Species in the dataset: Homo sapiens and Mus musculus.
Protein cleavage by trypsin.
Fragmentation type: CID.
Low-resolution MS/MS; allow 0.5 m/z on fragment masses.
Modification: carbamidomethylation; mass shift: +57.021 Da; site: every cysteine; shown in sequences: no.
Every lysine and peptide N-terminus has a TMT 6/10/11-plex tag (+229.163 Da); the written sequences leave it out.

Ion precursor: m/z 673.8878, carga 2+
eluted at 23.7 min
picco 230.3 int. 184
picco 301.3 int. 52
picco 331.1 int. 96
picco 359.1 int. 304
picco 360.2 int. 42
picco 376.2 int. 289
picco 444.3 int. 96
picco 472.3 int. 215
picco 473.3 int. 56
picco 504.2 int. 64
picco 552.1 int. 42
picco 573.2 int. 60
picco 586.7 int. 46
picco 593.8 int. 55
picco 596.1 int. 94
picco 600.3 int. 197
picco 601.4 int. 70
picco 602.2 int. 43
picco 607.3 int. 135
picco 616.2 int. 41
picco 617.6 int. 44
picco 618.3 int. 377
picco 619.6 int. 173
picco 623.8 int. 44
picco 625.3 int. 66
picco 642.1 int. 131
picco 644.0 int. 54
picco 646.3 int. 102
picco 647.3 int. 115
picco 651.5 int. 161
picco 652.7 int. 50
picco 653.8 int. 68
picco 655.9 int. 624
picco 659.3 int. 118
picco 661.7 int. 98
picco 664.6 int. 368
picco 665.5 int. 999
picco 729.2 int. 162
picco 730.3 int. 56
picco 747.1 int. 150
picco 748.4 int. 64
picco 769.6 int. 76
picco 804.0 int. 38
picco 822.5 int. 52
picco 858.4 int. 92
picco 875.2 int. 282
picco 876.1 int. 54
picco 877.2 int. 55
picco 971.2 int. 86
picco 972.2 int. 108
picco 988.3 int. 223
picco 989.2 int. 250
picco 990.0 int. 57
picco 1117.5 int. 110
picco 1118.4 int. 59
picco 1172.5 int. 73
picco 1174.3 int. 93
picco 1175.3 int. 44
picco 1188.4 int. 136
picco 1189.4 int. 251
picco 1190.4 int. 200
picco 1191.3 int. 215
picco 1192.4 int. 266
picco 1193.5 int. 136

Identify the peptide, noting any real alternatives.
* EIQENQK - 0.90
* ELQQENK - 0.05
Another sequence also explains some of the peaks.

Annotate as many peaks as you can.
331.1 a1, 359.1 b1, 360.2 b1 isotope, 376.2 y1, 444.3 a2, 472.3 b2, 473.3 b2 isotope, 504.2 y2, 600.3 b3, 601.4 b3 isotope, 618.3 y3, 664.6 prec-H2O²⁺, 729.2 b4, 747.1 y4, 858.4 y5-NH3, 875.2 y5, 876.1 y5 isotope, 971.2 b6, 988.3 y6